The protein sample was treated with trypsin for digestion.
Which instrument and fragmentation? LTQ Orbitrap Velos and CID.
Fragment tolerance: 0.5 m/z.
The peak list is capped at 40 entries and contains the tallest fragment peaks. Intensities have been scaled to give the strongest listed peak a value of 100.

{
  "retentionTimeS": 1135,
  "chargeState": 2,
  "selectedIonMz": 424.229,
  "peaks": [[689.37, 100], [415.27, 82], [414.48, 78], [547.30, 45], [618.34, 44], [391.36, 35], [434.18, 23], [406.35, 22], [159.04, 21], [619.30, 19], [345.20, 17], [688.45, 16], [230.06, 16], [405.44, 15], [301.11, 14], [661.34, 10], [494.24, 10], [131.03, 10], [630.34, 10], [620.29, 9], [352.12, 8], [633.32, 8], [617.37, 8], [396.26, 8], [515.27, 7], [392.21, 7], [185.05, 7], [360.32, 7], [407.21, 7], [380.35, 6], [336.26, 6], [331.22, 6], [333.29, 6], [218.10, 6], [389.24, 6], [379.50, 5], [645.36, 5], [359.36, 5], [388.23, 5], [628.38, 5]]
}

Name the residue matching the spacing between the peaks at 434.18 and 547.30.
Gap of 113.12 observed, consistent with residue mass 113.08 for leucine or isoleucine (L/I).

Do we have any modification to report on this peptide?
No, none to report.

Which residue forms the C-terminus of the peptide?
The residue is lysine (K).

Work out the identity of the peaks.
218.10 [y2] | 333.29 [y3] | 434.18 [y4] | 547.30 [y5] | 618.34 [y6] | 689.37 [y7] | 345.20 [y7^2] | 159.04 [b2] | 230.06 [b3] | 301.11 [b4] | 515.27 [b6] | 630.34 [b7] | 396.26 [b5-18] | 131.03 [a2] | 415.27 [prec-18^2] | 619.30 [y6+i]

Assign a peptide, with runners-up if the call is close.
SAAALTDAK (almost certain)

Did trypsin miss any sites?
It has none.